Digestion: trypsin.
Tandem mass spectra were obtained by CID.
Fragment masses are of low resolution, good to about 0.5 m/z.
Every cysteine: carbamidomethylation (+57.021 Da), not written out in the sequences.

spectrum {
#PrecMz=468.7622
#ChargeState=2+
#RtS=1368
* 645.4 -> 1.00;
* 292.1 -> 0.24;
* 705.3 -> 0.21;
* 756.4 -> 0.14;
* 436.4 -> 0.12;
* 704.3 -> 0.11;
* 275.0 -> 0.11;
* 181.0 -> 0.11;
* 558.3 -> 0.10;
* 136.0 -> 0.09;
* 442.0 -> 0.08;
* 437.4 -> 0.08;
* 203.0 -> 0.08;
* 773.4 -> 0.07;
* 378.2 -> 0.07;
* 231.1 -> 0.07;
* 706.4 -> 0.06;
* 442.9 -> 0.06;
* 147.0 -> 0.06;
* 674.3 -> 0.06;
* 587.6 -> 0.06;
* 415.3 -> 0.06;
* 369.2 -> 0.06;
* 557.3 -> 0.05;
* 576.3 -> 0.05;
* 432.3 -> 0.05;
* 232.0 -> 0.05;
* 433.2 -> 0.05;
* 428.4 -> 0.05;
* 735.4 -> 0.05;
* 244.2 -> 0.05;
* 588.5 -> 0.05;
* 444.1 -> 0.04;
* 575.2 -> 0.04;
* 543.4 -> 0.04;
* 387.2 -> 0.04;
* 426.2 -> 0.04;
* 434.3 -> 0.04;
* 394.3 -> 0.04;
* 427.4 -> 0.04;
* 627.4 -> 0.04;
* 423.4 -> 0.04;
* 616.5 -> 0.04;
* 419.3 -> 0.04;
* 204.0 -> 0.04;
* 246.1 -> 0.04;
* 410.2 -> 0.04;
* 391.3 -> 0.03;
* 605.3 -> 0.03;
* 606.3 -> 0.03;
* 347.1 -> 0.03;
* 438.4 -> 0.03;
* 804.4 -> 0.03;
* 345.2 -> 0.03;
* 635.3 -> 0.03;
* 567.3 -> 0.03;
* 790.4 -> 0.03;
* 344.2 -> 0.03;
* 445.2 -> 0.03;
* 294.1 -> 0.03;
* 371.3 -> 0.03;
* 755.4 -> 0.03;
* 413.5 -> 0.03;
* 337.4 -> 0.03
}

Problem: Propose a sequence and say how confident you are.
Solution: YQSNVVVK (very strong, 99%)

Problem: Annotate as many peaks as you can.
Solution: 246.1 y2, 275.0 b2-NH3, 292.1 b2, 345.2 y3, 558.3 y5, 575.2 b5-NH3, 627.4 y6-H2O, 645.4 y6, 674.3 b6-NH3, 755.4 y7-H2O, 756.4 y7-NH3, 790.4 b7

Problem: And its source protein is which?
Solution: Noelin-2 (Olfm2, Q8BM13, Mus musculus), residues 277 to 284 (shared; other genes: 1).

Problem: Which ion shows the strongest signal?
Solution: You are looking at y6 at m/z 645.4, which corresponds to the last 6 residues (SNVVVK), charge 1+.